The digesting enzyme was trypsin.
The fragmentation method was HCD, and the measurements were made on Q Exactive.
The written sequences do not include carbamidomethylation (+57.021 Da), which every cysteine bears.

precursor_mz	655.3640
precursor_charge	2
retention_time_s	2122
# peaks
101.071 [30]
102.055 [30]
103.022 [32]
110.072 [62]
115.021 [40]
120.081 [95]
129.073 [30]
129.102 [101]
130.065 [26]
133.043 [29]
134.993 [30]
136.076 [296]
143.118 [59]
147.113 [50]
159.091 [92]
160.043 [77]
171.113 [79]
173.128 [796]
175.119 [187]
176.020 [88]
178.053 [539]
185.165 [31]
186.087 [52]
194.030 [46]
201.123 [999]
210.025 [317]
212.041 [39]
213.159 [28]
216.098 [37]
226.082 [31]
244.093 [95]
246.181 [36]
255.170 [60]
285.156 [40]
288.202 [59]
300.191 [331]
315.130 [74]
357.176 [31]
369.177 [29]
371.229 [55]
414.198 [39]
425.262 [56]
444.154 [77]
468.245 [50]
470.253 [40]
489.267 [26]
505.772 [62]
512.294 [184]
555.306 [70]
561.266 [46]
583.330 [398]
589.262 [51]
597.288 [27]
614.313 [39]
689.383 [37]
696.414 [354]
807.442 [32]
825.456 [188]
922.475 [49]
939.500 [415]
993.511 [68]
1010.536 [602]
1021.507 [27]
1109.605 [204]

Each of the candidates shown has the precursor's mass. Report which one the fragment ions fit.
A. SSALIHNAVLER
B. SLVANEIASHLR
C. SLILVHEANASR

B, SLVANEIASHLR. Matches among the b and y ions: 1 for A, 17 for B and 5 for C.

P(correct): 0.99
Annotation: {"102.055": "imm E", "110.072": "imm H", "143.118": "VA-CO internal", "171.113": "VA internal", "173.128": "a2", "175.119": "y1", "185.165": "LV-CO internal", "186.087": "AN internal", "201.123": "b2", "213.159": "LV internal", "216.098": "NE-CO internal", "226.082": "NE-H2O internal", "244.093": "NE internal", "285.156": "VAN internal", "288.202": "y2", "300.191": "b3", "315.130": "ANE internal", "357.176": "NEI internal", "371.229": "b4", "414.198": "VANE internal", "425.262": "y3", "468.245": "b5-NH3", "470.253": "y8 2+", "505.772": "y9 2+", "512.294": "y4", "555.306": "y10 2+", "583.330": "y5", "597.288": "b6-NH3", "614.313": "b6", "696.414": "y6", "807.442": "y7-H2O", "825.456": "y7", "922.475": "y8-NH3", "939.500": "y8", "993.511": "y9-NH3", "1010.536": "y9", "1109.605": "y10"}